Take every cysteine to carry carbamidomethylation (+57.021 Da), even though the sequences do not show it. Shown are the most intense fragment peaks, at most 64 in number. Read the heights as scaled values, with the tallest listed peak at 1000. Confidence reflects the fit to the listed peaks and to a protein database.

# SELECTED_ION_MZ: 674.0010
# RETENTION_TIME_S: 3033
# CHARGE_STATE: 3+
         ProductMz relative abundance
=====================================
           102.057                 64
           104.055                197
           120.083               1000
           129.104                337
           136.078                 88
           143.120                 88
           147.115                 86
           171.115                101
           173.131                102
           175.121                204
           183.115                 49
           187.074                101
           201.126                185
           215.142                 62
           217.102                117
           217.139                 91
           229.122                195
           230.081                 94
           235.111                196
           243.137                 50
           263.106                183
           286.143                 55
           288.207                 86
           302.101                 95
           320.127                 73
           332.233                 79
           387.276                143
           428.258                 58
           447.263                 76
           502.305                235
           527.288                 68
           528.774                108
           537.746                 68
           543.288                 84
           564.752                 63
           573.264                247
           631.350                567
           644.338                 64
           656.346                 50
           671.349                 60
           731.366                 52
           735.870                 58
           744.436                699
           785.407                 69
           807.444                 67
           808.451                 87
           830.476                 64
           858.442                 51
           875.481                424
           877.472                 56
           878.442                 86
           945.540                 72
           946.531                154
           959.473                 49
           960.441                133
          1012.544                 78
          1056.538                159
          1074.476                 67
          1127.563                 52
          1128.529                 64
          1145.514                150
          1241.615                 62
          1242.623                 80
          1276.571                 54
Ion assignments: 744.436 = y6 | 631.350 = y5 | 875.481 = y7 | 573.264 = b11(2+) | 502.305 = y4 | 175.121 = y1 | 104.055 = Imm-M | 229.122 = internal DL | 201.126 = internal DL-CO | 1145.514 = b11 | 387.276 = y3 | 960.441 = b9 | 187.074 = internal AD | 230.081 = internal ND | 288.207 = y2 | 543.288 = b5 | 537.746 = b10(2+) | 1074.476 = b10 | 644.338 = b6 | 102.057 = Imm-E | 564.752 = b11-NH3(2+) | 215.142 = internal LE-CO | 428.258 = b4 | 1276.571 = b12 | 731.366 = b7 | 243.137 = internal LE | 183.115 = b2-NH3
Assignment: KADLN(deam)TSNDNAMLEDVIR (95%)
PTMs: deamidation on N5
Theoretical neutral mass: 2018.9579 Da
Observed mass: 2018.981 Da
Residues the ladder does not order: K1-L4, N8-D9

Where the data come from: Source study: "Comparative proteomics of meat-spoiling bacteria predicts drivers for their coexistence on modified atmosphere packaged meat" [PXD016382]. Conditions of this sample: material: bacterial cells; medium: meat simulation medium; time: exponential growth phase. Digestion: trypsin. Fragmentation was carried out by HCD, with Q Exactive HF-X as the instrument.